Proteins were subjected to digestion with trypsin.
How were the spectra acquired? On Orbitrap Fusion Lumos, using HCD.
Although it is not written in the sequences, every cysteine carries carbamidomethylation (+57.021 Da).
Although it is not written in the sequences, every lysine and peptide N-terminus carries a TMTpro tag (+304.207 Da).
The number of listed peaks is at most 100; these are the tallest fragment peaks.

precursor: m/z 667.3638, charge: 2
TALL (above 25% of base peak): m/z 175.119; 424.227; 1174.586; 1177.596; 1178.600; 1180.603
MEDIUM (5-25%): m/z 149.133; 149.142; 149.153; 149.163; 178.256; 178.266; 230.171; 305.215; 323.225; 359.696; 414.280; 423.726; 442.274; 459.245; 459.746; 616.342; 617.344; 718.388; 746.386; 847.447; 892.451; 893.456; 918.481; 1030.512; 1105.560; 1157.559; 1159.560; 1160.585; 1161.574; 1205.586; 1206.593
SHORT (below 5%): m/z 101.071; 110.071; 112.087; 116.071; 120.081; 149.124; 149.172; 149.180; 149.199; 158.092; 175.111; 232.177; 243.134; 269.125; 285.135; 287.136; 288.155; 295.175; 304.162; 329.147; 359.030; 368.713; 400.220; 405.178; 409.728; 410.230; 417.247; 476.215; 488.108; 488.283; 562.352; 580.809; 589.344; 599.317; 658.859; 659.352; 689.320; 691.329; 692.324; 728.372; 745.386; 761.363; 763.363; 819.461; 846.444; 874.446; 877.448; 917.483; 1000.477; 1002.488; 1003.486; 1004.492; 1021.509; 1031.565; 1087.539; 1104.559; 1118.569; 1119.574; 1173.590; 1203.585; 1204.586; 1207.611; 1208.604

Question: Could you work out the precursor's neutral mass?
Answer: 1332.713 Da. Working: subtract the proton mass 1.00728 from the m/z, then multiply by 2.

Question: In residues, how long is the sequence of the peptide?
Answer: 8 residues.

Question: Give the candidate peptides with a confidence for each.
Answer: HFEQAIER, probability 99%

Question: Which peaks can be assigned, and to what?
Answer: 175.12 = y1 | 304.16 = y2 | 417.25 = y3 | 488.28 = y4 | 616.34 = y5 | 745.39 = y6 | 892.45 = y7 | 442.27 = b1 | 589.34 = b2 | 718.39 = b3 | 846.44 = b4 | 423.73 = b4++ | 917.48 = b5 | 459.25 = b5++ | 158.09 = y1-NH3 | 287.14 = y2-NH3 | 400.22 = y3-NH3 | 599.32 = y5-NH3 | 874.45 = y7-H2O | 414.28 = a1 | 101.07 = imm. Q | 110.07 = imm. H | 112.09 = imm. R-NH3 | 120.08 = imm. F | 305.22 = tag ion

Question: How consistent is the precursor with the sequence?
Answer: We calculate m/z 667.3628, so the error is +1.5 ppm.

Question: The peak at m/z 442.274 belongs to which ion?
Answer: The m/z 442.274 peak is b1, meaning the first residue (H), charge 1+.

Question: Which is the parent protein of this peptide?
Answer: Mitochondrial inner membrane m-AAA protease component AFG3L1 (Afg3l1, Q920A7), residues 536 to 543 (shared; other genes: 1).